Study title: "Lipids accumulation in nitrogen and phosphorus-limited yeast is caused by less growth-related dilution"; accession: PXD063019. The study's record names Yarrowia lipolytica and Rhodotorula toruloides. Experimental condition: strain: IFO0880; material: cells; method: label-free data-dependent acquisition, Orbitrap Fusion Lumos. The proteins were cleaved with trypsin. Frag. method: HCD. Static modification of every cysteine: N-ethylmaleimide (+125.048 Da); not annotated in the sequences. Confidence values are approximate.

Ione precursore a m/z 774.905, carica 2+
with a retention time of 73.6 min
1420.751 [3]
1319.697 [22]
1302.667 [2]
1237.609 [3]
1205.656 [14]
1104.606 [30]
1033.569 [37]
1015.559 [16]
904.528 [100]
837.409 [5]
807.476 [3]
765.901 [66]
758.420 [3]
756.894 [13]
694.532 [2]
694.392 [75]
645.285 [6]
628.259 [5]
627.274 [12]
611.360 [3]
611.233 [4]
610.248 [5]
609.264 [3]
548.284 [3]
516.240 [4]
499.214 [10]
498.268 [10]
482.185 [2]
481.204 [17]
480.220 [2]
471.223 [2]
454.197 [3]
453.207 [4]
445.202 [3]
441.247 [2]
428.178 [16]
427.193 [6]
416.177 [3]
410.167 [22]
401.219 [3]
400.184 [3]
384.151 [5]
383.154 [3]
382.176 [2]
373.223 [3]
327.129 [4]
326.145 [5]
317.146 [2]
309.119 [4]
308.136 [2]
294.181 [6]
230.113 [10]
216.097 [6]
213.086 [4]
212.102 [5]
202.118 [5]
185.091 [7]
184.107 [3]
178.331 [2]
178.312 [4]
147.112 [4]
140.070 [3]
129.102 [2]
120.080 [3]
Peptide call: QTNTAEPIPVGFFK, 99%
Modifications: none
Bonds covered: 12 of 13
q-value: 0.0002
Protein match: Eukaryotic translation initiation factor 3 subunit C (NIP1, A0A061B3B0)
Location: 158-171
Protein's organism: Rhodotorula toruloides
Matched peaks:
1420.751 [3] (y13)
1319.697 [22] (y12)
1302.667 [2] (y12-NH3)
1237.609 [3] (b12-H2O)
1205.656 [14] (y11)
1104.606 [30] (y10)
1033.569 [37] (y9)
1015.559 [16] (y9-H2O)
904.528 [100] (y8)
837.409 [5] (b8-H2O)
807.476 [3] (y7)
765.901 [66] (parent-H2O++)
758.420 [3] (?)
756.894 [13] (?)
694.532 [2] (?)
694.392 [75] (y6)
645.285 [6] (b6)
628.259 [5] (b6-NH3)
627.274 [12] (b6-H2O)
611.360 [3] (?)
611.233 [4] (?)
610.248 [5] (?)
609.264 [3] (?)
548.284 [3] (internal PVGFF)
516.240 [4] (b5)
499.214 [10] (b5-NH3)
498.268 [10] (y4)
482.185 [2] (?)
481.204 [17] (?)
480.220 [2] (?)
471.223 [2] (?)
454.197 [3] (?)
453.207 [4] (?)
445.202 [3] (b4)
441.247 [2] (y3)
428.178 [16] (b4-NH3)
427.193 [6] (b4-H2O)
416.177 [3] (internal NTAE)
410.167 [22] (?)
401.219 [3] (internal PVGF)
400.184 [3] (?)
384.151 [5] (?)
383.154 [3] (?)
382.176 [2] (?)
373.223 [3] (?)
327.129 [4] (b3-NH3)
326.145 [5] (b3-H2O)
317.146 [2] (internal TNT)
309.119 [4] (?)
308.136 [2] (?)
294.181 [6] (y2)
230.113 [10] (b2)
216.097 [6] (internal TN)
213.086 [4] (b2-NH3)
212.102 [5] (b2-H2O)
202.118 [5] (a2)
185.091 [7] (?)
184.107 [3] (?)
178.331 [2] (?)
178.312 [4] (?)
147.112 [4] (y1)
140.070 [3] (?)
129.102 [2] (y1-H2O)
120.080 [3] (immonium F)